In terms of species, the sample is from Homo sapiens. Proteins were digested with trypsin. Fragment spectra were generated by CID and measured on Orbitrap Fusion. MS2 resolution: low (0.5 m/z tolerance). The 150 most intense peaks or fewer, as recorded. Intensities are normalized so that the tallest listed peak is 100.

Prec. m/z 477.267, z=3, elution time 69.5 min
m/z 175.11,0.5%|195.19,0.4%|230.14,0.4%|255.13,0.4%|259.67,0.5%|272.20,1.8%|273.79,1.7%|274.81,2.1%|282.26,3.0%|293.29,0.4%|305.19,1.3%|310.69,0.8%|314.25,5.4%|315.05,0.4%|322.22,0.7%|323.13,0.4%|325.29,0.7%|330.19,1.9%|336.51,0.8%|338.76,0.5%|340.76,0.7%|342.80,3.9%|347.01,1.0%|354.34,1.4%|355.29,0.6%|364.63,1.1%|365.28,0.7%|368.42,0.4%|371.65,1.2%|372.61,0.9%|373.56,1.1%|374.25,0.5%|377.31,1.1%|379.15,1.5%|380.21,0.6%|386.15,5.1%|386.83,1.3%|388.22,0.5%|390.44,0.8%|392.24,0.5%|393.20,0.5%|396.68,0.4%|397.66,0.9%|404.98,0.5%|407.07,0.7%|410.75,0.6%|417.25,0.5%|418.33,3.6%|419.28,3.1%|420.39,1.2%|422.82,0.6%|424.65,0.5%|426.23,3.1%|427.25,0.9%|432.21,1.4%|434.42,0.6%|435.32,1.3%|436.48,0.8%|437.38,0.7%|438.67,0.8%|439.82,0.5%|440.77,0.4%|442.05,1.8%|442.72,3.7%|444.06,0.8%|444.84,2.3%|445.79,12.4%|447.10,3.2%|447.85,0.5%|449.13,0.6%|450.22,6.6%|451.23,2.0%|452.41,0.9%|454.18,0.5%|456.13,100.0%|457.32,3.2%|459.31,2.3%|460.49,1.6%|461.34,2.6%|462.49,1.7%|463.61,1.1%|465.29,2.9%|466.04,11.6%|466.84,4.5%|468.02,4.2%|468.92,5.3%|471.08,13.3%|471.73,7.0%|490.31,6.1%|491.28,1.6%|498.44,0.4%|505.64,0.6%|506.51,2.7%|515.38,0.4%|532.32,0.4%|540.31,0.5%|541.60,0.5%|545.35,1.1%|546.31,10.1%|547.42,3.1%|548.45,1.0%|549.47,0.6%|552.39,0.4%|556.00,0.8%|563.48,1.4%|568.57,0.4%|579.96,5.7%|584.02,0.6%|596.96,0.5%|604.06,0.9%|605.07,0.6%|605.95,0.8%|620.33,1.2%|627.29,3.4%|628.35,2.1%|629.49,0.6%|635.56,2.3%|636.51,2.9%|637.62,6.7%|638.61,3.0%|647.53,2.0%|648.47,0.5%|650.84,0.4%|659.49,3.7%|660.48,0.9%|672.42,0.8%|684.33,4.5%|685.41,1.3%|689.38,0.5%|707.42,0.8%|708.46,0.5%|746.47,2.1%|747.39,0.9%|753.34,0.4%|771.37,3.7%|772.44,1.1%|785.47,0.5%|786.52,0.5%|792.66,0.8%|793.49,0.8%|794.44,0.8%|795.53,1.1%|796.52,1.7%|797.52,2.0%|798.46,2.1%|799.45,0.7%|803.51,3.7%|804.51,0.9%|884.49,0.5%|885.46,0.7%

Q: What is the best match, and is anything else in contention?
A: [TMTpro]-LQLSGHAM[Oxidation]PR [99%]

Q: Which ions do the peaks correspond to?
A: 314.25 -> y5 2+ | 342.80 -> y6 2+ | 386.15 -> y7 2+ | 418.33 -> b1 | 442.72 -> y8 2+ | 471.08 -> b6 2+ | 490.31 -> y4 | 491.28 -> y4 iso1 | 546.31 -> b2 | 547.42 -> b2 iso1 | 579.96 -> b8 2+ | 627.29 -> y5 | 659.49 -> b3 | 660.48 -> b3 iso1 | 684.33 -> y6 | 685.41 -> y6 iso1 | 746.47 -> b4 | 747.39 -> b4 iso1 | 771.37 -> y7 | 772.44 -> y7 iso1 | 803.51 -> b5 | 804.51 -> b5 iso1